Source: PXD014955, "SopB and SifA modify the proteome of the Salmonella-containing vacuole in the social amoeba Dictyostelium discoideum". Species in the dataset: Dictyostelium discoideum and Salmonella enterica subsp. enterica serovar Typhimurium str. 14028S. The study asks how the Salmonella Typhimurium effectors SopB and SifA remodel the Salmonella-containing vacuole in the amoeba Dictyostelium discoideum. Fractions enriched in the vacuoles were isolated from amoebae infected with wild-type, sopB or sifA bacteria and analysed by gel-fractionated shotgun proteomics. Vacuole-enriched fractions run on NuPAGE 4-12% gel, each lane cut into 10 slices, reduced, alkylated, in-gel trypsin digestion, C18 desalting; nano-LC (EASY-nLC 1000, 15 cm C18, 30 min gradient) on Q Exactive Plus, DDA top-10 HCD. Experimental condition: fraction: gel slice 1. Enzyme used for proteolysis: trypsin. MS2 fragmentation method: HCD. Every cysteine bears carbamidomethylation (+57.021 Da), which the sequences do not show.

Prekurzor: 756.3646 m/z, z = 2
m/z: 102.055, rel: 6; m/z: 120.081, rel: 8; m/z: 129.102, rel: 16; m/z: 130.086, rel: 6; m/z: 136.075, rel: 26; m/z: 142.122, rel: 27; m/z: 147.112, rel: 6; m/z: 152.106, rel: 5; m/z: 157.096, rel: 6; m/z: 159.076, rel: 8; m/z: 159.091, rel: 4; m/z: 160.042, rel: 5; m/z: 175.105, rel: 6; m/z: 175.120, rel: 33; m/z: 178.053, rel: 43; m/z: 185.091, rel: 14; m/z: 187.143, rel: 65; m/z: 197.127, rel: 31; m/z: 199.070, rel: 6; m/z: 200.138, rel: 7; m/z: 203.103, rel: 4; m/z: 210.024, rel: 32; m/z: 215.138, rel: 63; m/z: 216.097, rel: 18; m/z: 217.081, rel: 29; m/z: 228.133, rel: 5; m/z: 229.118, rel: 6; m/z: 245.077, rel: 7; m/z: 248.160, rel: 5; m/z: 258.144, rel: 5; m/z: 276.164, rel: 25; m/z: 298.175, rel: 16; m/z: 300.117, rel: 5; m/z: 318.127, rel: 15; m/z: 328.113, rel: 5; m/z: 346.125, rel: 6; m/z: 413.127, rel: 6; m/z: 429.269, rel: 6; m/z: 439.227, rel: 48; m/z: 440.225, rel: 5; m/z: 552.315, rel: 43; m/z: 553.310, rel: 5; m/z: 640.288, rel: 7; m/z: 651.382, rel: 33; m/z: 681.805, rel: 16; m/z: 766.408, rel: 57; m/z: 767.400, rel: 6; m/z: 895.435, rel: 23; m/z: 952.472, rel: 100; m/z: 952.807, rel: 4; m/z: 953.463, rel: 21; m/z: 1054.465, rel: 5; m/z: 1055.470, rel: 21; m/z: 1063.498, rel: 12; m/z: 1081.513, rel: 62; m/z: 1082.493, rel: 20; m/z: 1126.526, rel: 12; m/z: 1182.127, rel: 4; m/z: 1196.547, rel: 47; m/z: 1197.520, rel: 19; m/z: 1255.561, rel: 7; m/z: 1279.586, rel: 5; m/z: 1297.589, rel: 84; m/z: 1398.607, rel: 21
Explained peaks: y1 175.120, y2 276.164, y3 439.227, y4 552.315, y5 651.382, y6 766.408, y8 952.472, y9 1081.513, y10 1196.547, y11 1297.589, b2 215.138, y9-H2O 1063.498, y11-H2O 1279.586, y11-H2O 2+ 640.288, b2-H2O 197.127, b3-H2O 298.175, b10-H2O 1055.470, a2 187.143, internal TT-H2O 185.091, internal TD-H2O 199.070, internal TT 203.103, internal TD 217.081, internal DE 245.077, internal TTD-H2O 300.117, internal TTD 318.127, internal TDE-H2O 328.113, internal TDE 346.125, imm(E) 102.055, imm(Y) 136.075
Proposed peptide: ITTDEGEDVLYTR
Confidence: confident
Formula: C64H102N16O26
Explained intensity: 69%
Cleavages seen: 10 of 12
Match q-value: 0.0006
Protein match: P2X receptor A (p2xA, Q86JM7)
Residues: 362-374
Protein's organism: Dictyostelium discoideum
Observed mass: 1510.715 Da
Residues the ladder does not order: I1-T2, G6-E7